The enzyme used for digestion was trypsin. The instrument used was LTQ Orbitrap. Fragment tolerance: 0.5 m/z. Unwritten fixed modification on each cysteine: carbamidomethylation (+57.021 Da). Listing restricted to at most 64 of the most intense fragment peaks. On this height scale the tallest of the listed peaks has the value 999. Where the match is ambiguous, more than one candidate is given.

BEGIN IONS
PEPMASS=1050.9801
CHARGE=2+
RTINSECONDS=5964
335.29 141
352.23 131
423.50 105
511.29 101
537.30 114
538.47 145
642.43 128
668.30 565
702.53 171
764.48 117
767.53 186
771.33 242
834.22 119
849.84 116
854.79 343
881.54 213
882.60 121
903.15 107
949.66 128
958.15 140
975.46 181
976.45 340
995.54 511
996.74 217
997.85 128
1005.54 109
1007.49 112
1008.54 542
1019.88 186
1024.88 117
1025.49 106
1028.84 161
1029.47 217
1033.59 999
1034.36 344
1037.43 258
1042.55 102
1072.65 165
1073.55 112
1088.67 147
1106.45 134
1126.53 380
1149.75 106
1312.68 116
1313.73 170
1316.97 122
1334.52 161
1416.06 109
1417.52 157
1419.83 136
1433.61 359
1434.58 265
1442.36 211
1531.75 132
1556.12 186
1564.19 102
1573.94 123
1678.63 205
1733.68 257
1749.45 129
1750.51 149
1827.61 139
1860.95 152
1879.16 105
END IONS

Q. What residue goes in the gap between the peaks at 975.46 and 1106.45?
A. For a gap of 130.99, the match is methionine (M), with residue mass 131.04.

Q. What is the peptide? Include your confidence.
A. SVNEVMEWMNNVMNAQAK[Label:13C(6)] - very strong, 99%

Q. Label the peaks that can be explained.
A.
y6: 668.30
y9: 995.54
y10: 1126.53
b12: 1433.61
b12 iso1: 1434.58
b7-H2O: 771.33
y9 iso1: 996.74
y8: 881.54
b14: 1678.63
y7: 767.53
b8: 975.46
b11: 1334.52
y3-NH3: 335.29
y16^2: 958.15
b9: 1106.45
y3: 352.23
b6-H2O: 642.43
y8 iso1: 882.60
y11: 1312.68
y5: 537.30
y17^2: 1007.49
b5-H2O: 511.29

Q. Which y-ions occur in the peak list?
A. y3, y5, y6, y7, y8, y9, y10, y11, y16 and y17.

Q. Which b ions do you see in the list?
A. b8, b9, b11, b12 and b14.

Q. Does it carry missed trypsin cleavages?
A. None present.